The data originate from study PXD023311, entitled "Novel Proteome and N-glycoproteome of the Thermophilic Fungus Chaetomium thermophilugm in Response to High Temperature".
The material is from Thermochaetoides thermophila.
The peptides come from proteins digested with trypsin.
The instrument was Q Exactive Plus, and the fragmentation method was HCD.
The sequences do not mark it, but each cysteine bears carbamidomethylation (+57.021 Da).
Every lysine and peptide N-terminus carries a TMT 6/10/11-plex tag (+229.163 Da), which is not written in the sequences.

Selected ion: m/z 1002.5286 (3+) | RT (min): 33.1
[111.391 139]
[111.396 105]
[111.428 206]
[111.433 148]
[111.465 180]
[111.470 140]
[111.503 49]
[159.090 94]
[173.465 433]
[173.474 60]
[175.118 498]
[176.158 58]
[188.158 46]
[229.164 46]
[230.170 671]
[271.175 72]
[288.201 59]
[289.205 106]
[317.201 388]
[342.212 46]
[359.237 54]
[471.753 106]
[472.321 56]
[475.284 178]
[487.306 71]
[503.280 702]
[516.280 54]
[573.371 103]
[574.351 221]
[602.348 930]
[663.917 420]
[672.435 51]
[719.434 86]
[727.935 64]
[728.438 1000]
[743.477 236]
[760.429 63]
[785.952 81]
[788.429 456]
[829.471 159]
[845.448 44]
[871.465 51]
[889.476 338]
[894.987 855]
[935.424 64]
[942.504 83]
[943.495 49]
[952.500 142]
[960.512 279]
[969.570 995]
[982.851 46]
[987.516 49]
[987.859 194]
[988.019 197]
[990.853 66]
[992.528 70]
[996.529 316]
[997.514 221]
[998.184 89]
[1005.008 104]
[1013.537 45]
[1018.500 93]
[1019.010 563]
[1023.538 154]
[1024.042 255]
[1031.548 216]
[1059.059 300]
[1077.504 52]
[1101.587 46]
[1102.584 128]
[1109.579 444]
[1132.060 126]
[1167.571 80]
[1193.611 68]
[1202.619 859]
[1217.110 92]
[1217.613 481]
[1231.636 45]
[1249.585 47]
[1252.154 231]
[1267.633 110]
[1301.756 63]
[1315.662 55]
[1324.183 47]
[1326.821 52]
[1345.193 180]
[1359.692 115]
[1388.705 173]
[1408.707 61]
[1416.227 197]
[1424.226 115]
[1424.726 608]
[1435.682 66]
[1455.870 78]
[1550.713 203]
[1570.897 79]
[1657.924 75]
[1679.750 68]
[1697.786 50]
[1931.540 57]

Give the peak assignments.
ion	m/z
immonium W	159.09
y1	175.12
cleaved tag	230.17
y2-NH3	271.18
y2	288.20
a1	289.21
b1	317.20
y3-NH3	342.21
y3	359.24
y4	472.32
a2	475.28
EK internal	487.31
b2	503.28
y5	573.37
a3	574.35
b3	602.35
y10++	663.92
y6	672.44
y11-H2O++	719.43
y11++	728.44
y7	743.48
a4	760.43
y12++	785.95
b4	788.43
y13++	829.47
b5-H2O	871.47
b5	889.48
y14++	894.99
b6-H2O	942.50
y15-H2O++	943.50
y15++	952.50
b6	960.51
y9	969.57
y16++	988.02
precursor-H2O+++	996.53
b7-H2O	1013.54
b14++	1019.01
y17++	1023.54
y17++ isotope	1024.04
b7	1031.55
y18++	1059.06
b8	1102.58
y19++	1109.58
b16++	1132.06
b17++	1167.57
y20-H2O++	1193.61
y20++	1202.62
b18++	1217.11
b9	1217.61
y21++	1252.15
b19++	1267.63
b20-NH3++	1315.66
b20++	1324.18
y10	1326.82
y22++	1345.19
b21++	1359.69
b22++	1416.23
b11	1435.68
y11	1455.87
b12	1550.71
y12	1570.90
y13	1657.92
b13	1679.75

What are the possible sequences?
SWVWTAAADMSDEKPEAVTLAIR (confidence 99%)

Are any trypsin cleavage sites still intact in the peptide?
The peptide contains none.

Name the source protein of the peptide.
Ran-specific GTPase-activating protein 1-like protein (CTHT_0026550, G0S6K6, Chaetomium thermophilum), residues 170 to 192.

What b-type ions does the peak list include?
b1, b2, b3, b4, b5, b6, b7, b8, b9, b11, b12, b13, b14, b16, b17, b18, b19, b20, b21 and b22.

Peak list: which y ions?
y1, y2, y3, y4, y5, y6, y7, y9, y10, y11, y12, y13, y14, y15, y16, y17, y18, y19, y20, y21 and y22.